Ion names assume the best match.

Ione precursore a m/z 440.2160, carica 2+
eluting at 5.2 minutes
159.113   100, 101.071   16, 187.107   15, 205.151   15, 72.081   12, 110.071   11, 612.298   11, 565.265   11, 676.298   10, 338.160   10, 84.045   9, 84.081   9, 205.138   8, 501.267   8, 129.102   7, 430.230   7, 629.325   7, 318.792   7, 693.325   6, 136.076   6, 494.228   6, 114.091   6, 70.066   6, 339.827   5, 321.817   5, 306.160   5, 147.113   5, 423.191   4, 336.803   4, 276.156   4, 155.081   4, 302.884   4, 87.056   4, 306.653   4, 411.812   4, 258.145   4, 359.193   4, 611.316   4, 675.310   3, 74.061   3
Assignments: y1 +K = 147.113, y2 +E = 276.156, y3 +M[Oxidation] = 423.191, y4 +A = 494.228, y5 +A = 565.265, y6 +Q = 693.325, b2 +SV = 187.107, y1-H2O = 129.102, y2-H2O = 258.145, y3-CH4SO = 359.193, y4-CH4SO = 430.230, y5-CH4SO = 501.267, y6-CH4SO = 629.325, y6-H2O = 675.310, y6-NH3 = 676.298, y6-H2O(2+) = 338.160, a2 = 159.113, V immonium = 72.081, E-H2O immonium = 84.045, K-NH3 immonium = 84.081, Q immonium = 101.071
Likeliest peptide: SVQAAM[Oxidation]EK (99%)
Modifications: oxidation on M6 | Elemental formula: C35H62N10O14S | Intensity explained: 69% | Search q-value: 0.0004 | Protein match: Delta(3,5)-Delta(2,4)-dienoyl-CoA isomerase, mitochondrial (Ech1, O35459) | Organism: Mus musculus | Neutral mass: 878.417 Da | Order not fixed by the main ion series: S1-V2

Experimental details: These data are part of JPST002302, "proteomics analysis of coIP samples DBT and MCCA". The sample was prepared from Mus musculus. Sample conditions: genotype: wild type; treatment: IgG control pull-down. Protease used: trypsin. These are HCD spectra acquired on Q Exactive.